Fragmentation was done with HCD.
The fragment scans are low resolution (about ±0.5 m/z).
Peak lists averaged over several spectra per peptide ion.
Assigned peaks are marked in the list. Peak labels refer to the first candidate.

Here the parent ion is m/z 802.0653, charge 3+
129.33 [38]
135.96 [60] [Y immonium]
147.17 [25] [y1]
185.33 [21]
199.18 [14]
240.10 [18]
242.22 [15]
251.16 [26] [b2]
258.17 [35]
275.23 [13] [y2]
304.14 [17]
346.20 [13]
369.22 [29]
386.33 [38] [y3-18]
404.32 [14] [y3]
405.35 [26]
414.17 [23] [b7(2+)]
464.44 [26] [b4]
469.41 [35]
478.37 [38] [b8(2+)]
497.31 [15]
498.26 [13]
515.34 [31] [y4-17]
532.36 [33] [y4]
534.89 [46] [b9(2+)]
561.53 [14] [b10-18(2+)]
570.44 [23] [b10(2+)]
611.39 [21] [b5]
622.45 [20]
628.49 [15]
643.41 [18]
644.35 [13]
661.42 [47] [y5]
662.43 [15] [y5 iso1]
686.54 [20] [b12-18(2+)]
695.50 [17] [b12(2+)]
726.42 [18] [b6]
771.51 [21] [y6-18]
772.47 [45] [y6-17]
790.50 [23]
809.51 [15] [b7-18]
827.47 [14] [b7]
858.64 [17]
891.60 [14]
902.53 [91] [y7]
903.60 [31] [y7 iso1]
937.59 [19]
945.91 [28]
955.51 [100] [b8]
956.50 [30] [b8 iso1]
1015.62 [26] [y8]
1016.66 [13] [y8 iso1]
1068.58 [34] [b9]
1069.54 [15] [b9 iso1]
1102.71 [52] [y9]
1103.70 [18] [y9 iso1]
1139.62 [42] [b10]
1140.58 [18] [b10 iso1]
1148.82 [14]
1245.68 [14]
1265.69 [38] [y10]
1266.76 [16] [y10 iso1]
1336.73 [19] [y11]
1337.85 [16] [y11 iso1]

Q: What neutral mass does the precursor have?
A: Neutral mass: 2403.174 Da; formula: (m/z − 1.00728) × 3.

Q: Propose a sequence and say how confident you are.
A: LHNVM(ox)DTQIAYSLIQEQEQK
Reliability: confident
Alternative assignments: none close